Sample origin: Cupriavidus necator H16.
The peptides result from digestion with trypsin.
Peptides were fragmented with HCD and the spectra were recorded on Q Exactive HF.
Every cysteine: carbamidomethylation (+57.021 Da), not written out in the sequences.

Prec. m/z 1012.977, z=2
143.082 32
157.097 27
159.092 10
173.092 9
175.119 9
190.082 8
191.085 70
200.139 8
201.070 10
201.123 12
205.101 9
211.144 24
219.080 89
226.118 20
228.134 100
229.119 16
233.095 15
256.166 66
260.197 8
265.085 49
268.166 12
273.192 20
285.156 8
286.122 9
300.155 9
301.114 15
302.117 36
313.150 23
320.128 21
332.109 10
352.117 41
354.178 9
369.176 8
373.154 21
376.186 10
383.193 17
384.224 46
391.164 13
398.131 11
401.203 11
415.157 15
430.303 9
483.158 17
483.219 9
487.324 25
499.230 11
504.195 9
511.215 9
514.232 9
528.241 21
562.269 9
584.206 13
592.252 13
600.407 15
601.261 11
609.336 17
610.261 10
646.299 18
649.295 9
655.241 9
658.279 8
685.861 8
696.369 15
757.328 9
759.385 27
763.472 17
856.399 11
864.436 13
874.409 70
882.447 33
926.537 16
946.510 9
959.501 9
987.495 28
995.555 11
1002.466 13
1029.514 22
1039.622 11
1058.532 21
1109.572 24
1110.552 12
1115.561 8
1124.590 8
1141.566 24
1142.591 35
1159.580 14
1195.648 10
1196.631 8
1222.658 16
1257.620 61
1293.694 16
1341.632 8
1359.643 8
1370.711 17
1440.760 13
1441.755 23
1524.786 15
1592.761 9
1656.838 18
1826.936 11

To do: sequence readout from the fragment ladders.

Precursor: m/z 1012.977; charge: 2+; neutral mass: 2023.939 Da.

The y series is read from the C-terminus and starts from water plus a proton (19.018):
y2 265.085: +246.067 = possibly D + M (order not shown)
y3 352.117: +87.032 = S
y4 483.158: +131.041 = M
y5 584.206: +101.048 = T
y6 655.241: +71.035 = A
From the last y ion to the intact peptide (MH+): 1369.71 = a gap of unknown composition

The b series is read from the N-terminus and starts from a proton (1.007):
b 157.097: +156.090 = possibly R, or G + V (order not shown)
b 256.166: +99.069 = V
b 384.224: +128.058 = Q
b 609.336: +225.112 = possibly P + Q (order not shown)
b 696.369: +87.033 = S
b 882.447: +186.078 = W
b 1029.514: +147.067 = F
b 1142.591: +113.077 = L/I
b 1257.620: +115.029 = D
b 1370.711: +113.091 = L/I
b 1441.755: +71.044 = A

So far the sequence reads [156.090]VQ[225.112]SWFLDLATMS[246.067], with masses in place of the unread parts. L is written for L/I.

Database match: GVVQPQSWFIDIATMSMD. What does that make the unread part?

156.090 Da is GV, whose residues add up to 156.090.
225.112 Da is PQ, whose residues add up to 225.111.
246.067 Da is MD, whose residues add up to 246.067.
Its calculated mass is 2023.938 Da, and the precursor gives 2023.939.

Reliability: very strong
Matched peaks:
| m/z | ion |
|---|---|
| 157.097 | b2 |
| 159.092 | Imm-W |
| 256.166 | b3 |
| 265.085 | y2 |
| 300.155 | int(DIA) |
| 302.117 | int(TMS-H2O) |
| 313.150 | int(PQS) |
| 320.128 | int(TMS) |
| 352.117 | y3 |
| 354.178 | int(QPQ) |
| 376.186 | int(FID) |
| 384.224 | b4 |
| 391.164 | int(ATMS) |
| 401.203 | int(DIAT) |
| 483.158 | y4 |
| 499.230 | int(PQSW) |
| 562.269 | int(WFID) |
| 584.206 | y5 |
| 609.336 | b6 |
| 646.299 | int(PQSWF) |
| 655.241 | y6 |
| 696.369 | b7 |
| 759.385 | int(PQSWFI) |
| 864.436 | b8-H2O |
| 882.447 | b8 |
| 1029.514 | b9 |
| 1124.590 | b10-H2O |
| 1142.591 | b10 |
| 1257.620 | b11 |
| 1370.711 | b12 |
| 1441.755 | b13 |
| 1524.786 | b14-H2O |